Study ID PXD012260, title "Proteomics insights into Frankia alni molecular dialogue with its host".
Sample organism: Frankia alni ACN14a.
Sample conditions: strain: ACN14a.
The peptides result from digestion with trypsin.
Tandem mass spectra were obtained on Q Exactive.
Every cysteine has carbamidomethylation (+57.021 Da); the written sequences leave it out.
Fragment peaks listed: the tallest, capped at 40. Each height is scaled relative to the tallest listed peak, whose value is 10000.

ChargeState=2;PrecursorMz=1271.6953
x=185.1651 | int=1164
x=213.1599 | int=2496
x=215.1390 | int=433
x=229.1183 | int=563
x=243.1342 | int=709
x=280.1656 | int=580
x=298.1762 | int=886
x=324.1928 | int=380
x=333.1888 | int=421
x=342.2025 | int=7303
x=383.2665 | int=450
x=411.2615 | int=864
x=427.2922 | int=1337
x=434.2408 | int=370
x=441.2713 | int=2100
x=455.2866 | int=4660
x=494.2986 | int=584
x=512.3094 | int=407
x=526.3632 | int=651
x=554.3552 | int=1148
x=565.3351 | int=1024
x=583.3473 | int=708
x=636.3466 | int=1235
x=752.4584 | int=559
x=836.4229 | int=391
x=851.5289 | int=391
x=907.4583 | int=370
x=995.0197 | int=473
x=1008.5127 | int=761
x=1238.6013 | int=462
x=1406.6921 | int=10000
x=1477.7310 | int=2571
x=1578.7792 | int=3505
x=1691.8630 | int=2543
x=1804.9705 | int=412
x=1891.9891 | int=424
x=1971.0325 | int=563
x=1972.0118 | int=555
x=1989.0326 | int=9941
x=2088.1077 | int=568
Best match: LVEIVPSLLTAPATETAAEGFVTGR (99%)
Theoretical neutral mass: 2541.3690 Da | Precursor mass error: +2.8 ppm | Intensity explained: 95% | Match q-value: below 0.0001 | Taxon: Frankia alni | Observed mass: 2541.376 Da | Residues whose order the peaks leave open: L1-V2, S7-L8, P12-A13, T14-E15, A18-E19, G20-V22, T23-R25
Annotated peaks: 1406.6921 (y14), 1989.0326 (y20), 342.2025 (b3), 455.2866 (b4), 1578.7792 (y16), 1477.7310 (y15), 1691.8630 (y17), 213.1599 (b2), 441.2713 (internal-VEIV), 427.2922 (a4), 636.3466 (y6), 185.1651 (a2), 554.3552 (b5), 298.1762 (internal-PSL), 411.2615 (internal-PSLL), 1008.5127 (y10), 243.1342 (internal-EI), 583.3473 (internal-PSLLTA), 526.3632 (a5), 280.1656 (internal-PSL-18), 2088.1077 (y21), 229.1183 (internal-VE), 1971.0325 (y20-18), 1972.0118 (y20-17), 995.0197 (y20(2+)), 1238.6013 (y12), 215.1390 (internal-LT), 1891.9891 (y19), 333.1888 (y3), 512.3094 (internal-PSLLT), 836.4229 (y8), 851.5289 (b8), 324.1928 (b3-18), 907.4583 (y9)